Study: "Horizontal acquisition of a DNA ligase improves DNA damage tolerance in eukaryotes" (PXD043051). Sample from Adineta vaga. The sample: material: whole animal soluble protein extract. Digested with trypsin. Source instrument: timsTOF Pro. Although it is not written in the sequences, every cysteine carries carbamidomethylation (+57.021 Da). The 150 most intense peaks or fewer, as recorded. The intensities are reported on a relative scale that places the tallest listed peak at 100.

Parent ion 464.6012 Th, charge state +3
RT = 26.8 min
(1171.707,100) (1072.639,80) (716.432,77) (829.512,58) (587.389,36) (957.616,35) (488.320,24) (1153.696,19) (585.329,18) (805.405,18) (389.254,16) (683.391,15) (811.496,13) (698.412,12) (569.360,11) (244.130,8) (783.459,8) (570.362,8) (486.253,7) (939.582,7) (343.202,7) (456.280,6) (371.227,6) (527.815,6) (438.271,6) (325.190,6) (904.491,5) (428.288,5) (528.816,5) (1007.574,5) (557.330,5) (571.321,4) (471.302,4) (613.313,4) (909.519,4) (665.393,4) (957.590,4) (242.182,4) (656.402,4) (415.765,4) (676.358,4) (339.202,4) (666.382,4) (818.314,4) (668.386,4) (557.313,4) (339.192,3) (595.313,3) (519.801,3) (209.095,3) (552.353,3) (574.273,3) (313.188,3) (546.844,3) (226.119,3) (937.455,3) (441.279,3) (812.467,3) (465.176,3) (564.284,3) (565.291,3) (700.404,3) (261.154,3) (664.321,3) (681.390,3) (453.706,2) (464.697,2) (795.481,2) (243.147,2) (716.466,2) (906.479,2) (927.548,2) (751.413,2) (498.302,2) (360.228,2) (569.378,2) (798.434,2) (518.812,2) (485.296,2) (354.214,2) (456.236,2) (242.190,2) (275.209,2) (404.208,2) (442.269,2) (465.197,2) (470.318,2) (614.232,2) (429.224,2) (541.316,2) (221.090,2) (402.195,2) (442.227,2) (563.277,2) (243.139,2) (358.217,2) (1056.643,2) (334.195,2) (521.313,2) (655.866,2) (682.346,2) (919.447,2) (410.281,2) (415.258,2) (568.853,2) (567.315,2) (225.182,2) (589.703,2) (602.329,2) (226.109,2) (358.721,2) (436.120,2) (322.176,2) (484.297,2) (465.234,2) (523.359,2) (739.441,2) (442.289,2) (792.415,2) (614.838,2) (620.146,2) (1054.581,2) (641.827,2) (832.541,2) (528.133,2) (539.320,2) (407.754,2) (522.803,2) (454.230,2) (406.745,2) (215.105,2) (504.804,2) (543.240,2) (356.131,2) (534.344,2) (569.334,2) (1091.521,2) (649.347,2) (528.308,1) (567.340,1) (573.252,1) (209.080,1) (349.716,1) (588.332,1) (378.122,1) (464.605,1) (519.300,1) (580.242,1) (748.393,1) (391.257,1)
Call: GYVDKLEVVNKK [secure, 99%]
Modified residues: none
Monoisotopic mass: 1390.7820 Da
Backbone bonds with an ion: 9 of 11
Stretches of unproven order: G1-Y2
Peak labels: y10 (1171.707); y9 (1072.639); y6 (716.432); y7 (829.512); y5 (587.389); y8 (957.616); y4 (488.320); y10-H2O (1153.696); b7 (805.405); y3 (389.254); y7-H2O (811.496); y6-H2O (698.412); DK internal (244.130); y8-H2O (939.582); VDKL internal (456.280); y9-H2O²⁺ (527.815); b8 (904.491); y4-NH3 (471.302); b6 (676.358); VVN internal (313.188); NK internal (243.147); y2 (275.209); b2 (221.090); b5 (563.277); y9³⁺ (358.217); y7²⁺ (415.258); b11-NH3²⁺ (614.838); y7-NH3²⁺ (406.745); VD internal (215.105); y9-NH3²⁺ (528.308); y6-H2O²⁺ (349.716); p³⁺ (464.605)